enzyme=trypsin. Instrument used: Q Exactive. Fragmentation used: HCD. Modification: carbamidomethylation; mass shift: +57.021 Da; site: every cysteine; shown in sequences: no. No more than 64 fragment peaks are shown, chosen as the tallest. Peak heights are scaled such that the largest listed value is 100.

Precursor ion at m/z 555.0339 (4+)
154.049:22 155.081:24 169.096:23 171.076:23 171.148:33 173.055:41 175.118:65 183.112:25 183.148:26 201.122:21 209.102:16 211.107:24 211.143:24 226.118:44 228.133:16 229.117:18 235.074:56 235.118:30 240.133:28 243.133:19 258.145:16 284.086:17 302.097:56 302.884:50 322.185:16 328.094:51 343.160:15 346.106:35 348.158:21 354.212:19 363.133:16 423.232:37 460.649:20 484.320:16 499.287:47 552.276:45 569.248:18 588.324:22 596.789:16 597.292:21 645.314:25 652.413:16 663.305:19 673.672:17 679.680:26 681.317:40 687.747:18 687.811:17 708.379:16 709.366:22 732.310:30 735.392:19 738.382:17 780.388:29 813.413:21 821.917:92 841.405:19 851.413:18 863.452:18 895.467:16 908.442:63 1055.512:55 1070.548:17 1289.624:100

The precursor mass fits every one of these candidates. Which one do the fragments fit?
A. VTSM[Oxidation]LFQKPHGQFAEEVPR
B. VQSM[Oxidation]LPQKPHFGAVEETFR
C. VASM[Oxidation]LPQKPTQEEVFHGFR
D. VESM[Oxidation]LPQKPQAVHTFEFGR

Option: B; peptide: VQSM[Oxidation]LPQKPHFGAVEETFR.

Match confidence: firm
Explained peaks:
y1 +R 175.118
y2 +F 322.185
y3 +T 423.232
y4 +E 552.276
y5 +E 681.317
y6 +V 780.388
y8 +GA 908.442
y9 +F 1055.512
y10²⁺ +H 596.789
y11 +P 1289.624
y11²⁺ 645.314
y12²⁺ +K 709.366
y14²⁺ +PQ 821.917
b2 +VQ 228.133
y5-H2O 663.305
b2-NH3 211.107
internal SM[Oxidation]L 348.158
internal PQK 354.212
internal QSM[Oxidation] 363.133
internal PQKPH 588.324
internal PQKPHF 735.392
y10²⁺+i 597.292